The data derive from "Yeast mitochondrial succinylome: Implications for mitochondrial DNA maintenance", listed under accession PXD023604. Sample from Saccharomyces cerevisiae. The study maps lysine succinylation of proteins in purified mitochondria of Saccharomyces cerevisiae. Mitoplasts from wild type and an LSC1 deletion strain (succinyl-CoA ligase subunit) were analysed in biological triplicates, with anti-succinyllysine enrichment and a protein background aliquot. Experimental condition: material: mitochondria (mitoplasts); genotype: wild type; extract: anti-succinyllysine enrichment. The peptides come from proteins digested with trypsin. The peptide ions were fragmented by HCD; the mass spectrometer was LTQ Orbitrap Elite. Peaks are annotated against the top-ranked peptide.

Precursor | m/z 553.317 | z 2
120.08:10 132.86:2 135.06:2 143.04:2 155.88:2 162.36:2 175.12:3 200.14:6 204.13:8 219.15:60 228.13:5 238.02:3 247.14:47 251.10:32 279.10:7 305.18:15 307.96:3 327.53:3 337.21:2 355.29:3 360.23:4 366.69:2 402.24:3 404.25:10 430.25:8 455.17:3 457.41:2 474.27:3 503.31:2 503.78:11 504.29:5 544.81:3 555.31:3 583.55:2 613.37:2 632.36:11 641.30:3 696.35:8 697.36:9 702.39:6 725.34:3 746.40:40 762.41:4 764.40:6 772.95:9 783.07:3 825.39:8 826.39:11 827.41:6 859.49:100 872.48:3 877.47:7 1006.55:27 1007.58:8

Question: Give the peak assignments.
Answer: imm F 120.08, int LN-CO 200.14, y2 204.13, a2 219.15, int LN 228.13, b2 247.14, y3 305.18, b3 360.23, y4 404.25, y7++ 430.25, b4 474.27, y8++ 503.78, prec-NH3++ 544.81, y5 632.36, b5 702.39, y6 746.40, y7 859.49, y8 1006.55

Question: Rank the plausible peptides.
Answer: VFLNK[Succinyl]VTGK - probable, 90%

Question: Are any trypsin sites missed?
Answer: Missed cleavages: none.

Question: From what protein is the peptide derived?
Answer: Branched-chain-amino-acid aminotransferase, mitochondrial (BAT1, P38891), residues 263 to 271.

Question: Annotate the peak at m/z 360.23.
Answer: The ion b3 accounts for m/z 360.23: the first 3 residues (VFL), charge 1+.